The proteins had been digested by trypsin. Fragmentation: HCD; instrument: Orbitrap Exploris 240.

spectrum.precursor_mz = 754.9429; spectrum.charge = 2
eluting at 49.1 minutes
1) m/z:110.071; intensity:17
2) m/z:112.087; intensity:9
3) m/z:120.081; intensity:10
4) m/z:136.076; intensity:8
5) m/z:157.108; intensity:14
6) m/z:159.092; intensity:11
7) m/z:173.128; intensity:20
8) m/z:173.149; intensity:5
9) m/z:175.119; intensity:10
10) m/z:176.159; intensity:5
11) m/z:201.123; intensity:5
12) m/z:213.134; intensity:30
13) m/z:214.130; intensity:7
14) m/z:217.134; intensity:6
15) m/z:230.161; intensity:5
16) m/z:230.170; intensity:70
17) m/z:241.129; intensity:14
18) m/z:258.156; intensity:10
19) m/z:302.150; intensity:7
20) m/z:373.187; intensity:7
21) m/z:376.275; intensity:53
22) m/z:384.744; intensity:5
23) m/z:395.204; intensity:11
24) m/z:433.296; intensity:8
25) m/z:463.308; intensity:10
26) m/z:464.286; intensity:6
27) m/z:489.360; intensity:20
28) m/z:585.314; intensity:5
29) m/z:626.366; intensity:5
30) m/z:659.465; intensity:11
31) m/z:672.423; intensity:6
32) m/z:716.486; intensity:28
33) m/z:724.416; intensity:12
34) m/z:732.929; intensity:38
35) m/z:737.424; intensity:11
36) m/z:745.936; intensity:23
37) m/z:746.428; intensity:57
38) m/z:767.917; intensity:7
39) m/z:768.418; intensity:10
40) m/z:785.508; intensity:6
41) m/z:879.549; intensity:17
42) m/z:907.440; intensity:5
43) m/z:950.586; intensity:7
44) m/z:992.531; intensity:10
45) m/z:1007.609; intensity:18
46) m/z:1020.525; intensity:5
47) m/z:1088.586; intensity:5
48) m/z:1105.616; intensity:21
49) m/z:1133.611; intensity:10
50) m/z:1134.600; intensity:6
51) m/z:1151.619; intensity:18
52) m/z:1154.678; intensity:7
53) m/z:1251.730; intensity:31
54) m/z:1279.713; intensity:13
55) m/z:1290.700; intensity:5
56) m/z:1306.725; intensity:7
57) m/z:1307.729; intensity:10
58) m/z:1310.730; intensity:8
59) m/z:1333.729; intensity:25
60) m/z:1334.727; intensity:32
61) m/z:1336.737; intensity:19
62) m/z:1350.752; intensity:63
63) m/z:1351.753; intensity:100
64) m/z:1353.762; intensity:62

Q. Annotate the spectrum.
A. 376.275 y1 +K[+229.1629], 489.360 y2 +L, 659.465 y4 +GL, 716.486 y5 +G, 879.549 y6 +Y, 950.586 y7 +A, 1007.609 y8 +G, 1154.678 y9 +F, 1251.730 y10 +P, 626.366 y10++, 258.156 b2 +RT, 907.440 b9, 1020.525 b10 +L, 1133.611 b11 +L, 241.129 b2-NH3, 230.161 a2, 992.531 a10, 1105.616 a11, 745.936 p-H2O++, 746.428 p-NH3++, 302.150 internal PFG, 373.187 internal PFGA, 112.087 immonium R-NH3, 120.081 immonium F, 136.076 immonium Y, 230.170 intact tag

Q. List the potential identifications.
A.
1. RTPFGAYGGLLK[+229.1629] (confidence 99%)